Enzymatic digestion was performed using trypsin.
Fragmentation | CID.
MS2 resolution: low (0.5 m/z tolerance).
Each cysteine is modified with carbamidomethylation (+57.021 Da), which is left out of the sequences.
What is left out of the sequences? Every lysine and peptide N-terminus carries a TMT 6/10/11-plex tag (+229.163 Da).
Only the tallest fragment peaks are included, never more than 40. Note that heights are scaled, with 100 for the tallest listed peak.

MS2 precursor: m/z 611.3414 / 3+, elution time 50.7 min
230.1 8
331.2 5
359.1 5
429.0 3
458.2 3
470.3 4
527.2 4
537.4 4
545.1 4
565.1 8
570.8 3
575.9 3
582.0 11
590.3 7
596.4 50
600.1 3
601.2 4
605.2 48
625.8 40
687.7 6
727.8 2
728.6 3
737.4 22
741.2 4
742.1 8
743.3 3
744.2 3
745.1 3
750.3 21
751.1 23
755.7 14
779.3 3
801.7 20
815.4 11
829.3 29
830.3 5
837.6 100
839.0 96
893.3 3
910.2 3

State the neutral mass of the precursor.
Mass (neutral) 1831.002 Da, computed as (m/z − 1.00728) × 3.

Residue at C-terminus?
That is arginine (R).

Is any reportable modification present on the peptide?
No, none to report.

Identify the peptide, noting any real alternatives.
EVSFSNKPYFR
Chance of being right: 0.99
Other contenders: -

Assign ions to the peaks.
582.0 (y4); 470.3 (y5++); 570.8 (y7++); 687.7 (y9++); 737.4 (y10++); 359.1 (b1); 458.2 (b2); 545.1 (b3); 779.3 (b5); 893.3 (b6); 625.8 (b7++); 755.7 (b9++); 829.3 (b10++); 331.2 (a1); 605.2 (prec-H2O+++)

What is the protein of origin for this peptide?
Vacuolar protein sorting-associated protein 51 homolog (Vps51, Q3UVL4), residues 471 to 481.